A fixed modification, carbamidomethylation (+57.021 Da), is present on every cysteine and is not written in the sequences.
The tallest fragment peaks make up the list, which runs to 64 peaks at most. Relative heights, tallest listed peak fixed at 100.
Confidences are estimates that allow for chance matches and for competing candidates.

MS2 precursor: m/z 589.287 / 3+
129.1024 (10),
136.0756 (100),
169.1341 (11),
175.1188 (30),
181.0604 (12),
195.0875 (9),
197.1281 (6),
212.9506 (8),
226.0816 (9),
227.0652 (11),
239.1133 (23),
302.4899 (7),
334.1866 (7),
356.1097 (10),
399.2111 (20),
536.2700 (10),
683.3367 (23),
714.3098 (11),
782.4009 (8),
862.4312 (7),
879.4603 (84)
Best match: QDEYLTHPVFHSHR
Match confidence: 90%
Next best: n/a
Modified residues: none; Calculated mass: 1764.8332 Da; Residues the ladder does not order: Q1-H7, S12-H13
Ion assignments: Y immonium 136.0756, int PV-CO 169.1341, y1 175.1188, int PV 197.1281, b2-H2O 226.0816, b2-NH3 227.0652, int TH 239.1133, int HPV 334.1866, b3-NH3 356.1097, y3 399.2111, y4 536.2700, y5 683.3367, y6 782.4009, y7-NH3 862.4312, y7 879.4603

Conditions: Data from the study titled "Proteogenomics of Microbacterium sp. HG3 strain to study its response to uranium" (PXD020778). Derived from Microbacterium sp. Conditions of this sample: strain: HG3. The digest was prepared with trypsin. Instrument | Q Exactive HF.